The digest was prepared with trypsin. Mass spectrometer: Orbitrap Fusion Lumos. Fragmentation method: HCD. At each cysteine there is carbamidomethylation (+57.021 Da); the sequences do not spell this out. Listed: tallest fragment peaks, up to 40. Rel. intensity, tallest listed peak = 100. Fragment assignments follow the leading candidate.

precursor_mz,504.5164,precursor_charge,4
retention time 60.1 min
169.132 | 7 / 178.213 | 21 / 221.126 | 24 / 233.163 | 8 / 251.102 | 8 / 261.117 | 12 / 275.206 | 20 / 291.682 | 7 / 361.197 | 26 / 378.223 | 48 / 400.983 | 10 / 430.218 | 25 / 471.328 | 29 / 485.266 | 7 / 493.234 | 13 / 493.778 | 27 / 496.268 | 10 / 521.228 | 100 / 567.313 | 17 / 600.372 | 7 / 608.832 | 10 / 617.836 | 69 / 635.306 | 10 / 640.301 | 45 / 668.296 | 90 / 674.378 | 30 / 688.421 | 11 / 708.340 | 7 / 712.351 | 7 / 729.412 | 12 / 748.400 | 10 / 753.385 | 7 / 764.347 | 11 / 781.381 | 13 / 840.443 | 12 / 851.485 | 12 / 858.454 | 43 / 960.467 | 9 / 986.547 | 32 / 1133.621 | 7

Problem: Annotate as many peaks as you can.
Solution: y2 +KK 275.206, y4 +PV 471.328, y5 +E 600.372, y6 +E 729.412, y7 +E 858.454, y8 +K 986.547, y8(2+) 493.778, y9 +F 1133.621, y9(2+) 567.313, y10(2+) +T 617.836, y11(2+) +I 674.378, b3 +RGF 361.197, b4 +C 521.228, b4(2+) 261.117, b5 +F 668.296, b6 +I 781.381, b11(2+) 708.340, y5-H2O(2+) 291.682, y7-H2O 840.443, y8-NH3(2+) 485.266, y10-H2O(2+) 608.832, b6-NH3 764.347, b10-NH3(2+) 635.306, a4 493.234, a5 640.301, a6 753.385

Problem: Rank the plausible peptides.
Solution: RGFCFITFKEEEPVKK (confident)